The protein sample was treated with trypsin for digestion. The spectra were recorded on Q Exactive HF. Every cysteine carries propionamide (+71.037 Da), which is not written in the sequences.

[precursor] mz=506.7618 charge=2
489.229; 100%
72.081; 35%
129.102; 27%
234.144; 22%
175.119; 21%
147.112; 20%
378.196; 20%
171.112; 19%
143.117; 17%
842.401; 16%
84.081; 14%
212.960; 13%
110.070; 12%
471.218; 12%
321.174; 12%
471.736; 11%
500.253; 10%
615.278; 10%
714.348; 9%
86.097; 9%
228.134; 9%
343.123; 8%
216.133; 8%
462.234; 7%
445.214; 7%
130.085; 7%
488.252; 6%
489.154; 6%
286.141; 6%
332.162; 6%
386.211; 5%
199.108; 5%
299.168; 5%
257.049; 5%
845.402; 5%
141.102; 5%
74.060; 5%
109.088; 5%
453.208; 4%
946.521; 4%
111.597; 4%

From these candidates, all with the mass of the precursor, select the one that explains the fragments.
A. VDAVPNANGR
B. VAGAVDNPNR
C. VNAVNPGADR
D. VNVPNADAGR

Best fit: B
How many b and y ions does each candidate match? 2 for A, 9 for B, 1 for C and 1 for D.

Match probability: 99%
Labelled peaks: imm(V) = 72.081; a2 = 143.117; b2 = 171.112; y1 = 175.119; b3 = 228.134; b4 = 299.168; y3 = 386.211; y4 = 500.253; y5 = 615.278; y6 = 714.348; y8 = 842.401